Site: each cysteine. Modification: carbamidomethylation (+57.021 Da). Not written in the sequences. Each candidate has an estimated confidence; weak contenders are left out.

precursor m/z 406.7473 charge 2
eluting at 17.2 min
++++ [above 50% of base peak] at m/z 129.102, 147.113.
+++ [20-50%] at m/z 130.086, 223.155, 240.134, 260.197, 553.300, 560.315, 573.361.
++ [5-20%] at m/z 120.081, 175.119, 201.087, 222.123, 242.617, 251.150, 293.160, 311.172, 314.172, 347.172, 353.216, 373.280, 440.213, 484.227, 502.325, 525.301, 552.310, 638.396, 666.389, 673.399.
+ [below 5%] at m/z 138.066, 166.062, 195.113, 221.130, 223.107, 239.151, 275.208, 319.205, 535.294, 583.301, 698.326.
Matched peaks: 147.113 -> y1 +K, 260.197 -> y2 +L, 373.280 -> y3 +L, 502.325 -> y4 +E, 573.361 -> y5 +A, 240.134 -> b2 +[-17.0265]-QK, 311.172 -> b3 +A, 440.213 -> b4 +E, 553.300 -> b5 +L, 666.389 -> b6 +L, 129.102 -> y1-H2O, 130.086 -> y1-NH3, 222.123 -> b2-H2O, 223.107 -> b2-NH3, 293.160 -> b3-H2O, 535.294 -> b5-H2O, 525.301 -> a5, 201.087 -> int. AE, 314.172 -> int. AEL
Putative peptide: [-17.0265]-QKAELLK
Est. probability: 99%
Precursor neutral mass: 811.480 Da | Order not shown by the fragments: Q1-K2

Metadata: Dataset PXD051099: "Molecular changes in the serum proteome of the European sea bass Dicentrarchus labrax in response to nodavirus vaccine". The origin of the sample is Dicentrarchus labrax. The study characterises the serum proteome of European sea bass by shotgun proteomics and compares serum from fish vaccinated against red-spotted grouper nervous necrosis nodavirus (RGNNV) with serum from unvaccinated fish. Experimental condition: material: blood serum. Protease used: trypsin. Mass spectrometer: Orbitrap Exploris 480.